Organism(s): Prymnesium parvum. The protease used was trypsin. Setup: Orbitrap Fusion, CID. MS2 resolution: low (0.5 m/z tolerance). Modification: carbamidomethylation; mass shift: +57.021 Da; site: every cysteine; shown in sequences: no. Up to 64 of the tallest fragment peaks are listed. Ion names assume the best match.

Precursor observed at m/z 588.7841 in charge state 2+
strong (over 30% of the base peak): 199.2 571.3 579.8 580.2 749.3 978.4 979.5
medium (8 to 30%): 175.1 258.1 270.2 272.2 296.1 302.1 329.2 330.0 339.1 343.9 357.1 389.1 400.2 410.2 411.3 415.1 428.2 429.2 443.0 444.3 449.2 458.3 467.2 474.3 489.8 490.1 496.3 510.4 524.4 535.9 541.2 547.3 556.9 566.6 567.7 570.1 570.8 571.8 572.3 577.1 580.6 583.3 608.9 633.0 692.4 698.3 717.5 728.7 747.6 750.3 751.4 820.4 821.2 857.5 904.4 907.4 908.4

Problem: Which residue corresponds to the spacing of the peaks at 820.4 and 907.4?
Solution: The interval measures 87.0 and matches serine (S), residue mass 87.0.

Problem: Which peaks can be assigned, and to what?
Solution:
175.1 y1+ +R
577.1 y5+
692.4 y6+ +D
749.3 y7+ +G
820.4 y8+ +A
907.4 y9+ +S
978.4 y10+ +A
489.8 y10++
199.2 b2+ +VV
270.2 b3+ +A
357.1 b4+ +S
428.2 b5+ +A
444.3 y4-H2O+
339.1 b4-H2O+
410.2 b5-H2O+
467.2 b6-H2O+
329.2 a4+
400.2 a5+
580.2 precursor-H2O++
750.3 y7+ isotope
908.4 y9+ isotope
979.5 y10+ isotope

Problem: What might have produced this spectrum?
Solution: VVASAGDDGMVR
Est. probability: 99%